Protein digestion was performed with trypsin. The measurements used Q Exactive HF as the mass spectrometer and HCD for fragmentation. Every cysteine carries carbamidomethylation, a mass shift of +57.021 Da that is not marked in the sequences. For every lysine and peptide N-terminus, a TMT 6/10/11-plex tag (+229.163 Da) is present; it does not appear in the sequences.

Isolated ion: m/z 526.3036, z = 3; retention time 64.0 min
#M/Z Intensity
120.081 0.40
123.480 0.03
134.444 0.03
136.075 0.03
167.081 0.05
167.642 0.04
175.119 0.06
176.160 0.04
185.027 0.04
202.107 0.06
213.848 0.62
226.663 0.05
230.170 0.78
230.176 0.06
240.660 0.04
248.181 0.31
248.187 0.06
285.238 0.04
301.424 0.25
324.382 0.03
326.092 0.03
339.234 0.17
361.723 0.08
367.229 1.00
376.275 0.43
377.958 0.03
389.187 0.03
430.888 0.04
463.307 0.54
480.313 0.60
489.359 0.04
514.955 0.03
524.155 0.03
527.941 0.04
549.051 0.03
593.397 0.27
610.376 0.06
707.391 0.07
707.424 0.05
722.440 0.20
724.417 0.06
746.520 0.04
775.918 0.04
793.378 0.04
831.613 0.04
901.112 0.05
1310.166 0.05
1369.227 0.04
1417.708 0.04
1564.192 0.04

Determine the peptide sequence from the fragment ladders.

Since the precursor at m/z 526.3036 has charge 3+, its neutral mass is 1575.889 Da.

y series, C-terminal end first, starting from the mass of water plus a proton (19.018):
y1 376.275: +357.257 = K(+229.16)
y2 463.307: +87.032 = S
y3 610.376: +147.069 = F
y4 724.417: +114.041 = N
Interval from the last y ion to the full peptide (MH+): 852.48 = a stretch of undetermined residues

Stepping through the b ions from the N-terminus, beginning from a proton (1.007):
b1 367.229: +366.222 = H with the terminal +229.16
b2 480.313: +113.084 = L/I
b3 593.397: +113.084 = L/I
b4 722.440: +129.043 = E

From b 722.440, y 724.417 and the neutral mass: 131.05 = M

Peptide matched to the spectrum: HILEMNFSK, computed mass 1575.885 Da. Caveat: nothing in these steps tells L from I.

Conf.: secure, 99%
Assigned peaks:
imm. F 120.081
whole tag 230.170
b2++ 240.660
a1+ 339.234
b4++ 361.723
b1+ 367.229
y1+ 376.275
y2+ 463.307
b2+ 480.313
b3+ 593.397
y3+ 610.376
y4-NH3+ 707.391
b4+ 722.440
y4+ 724.417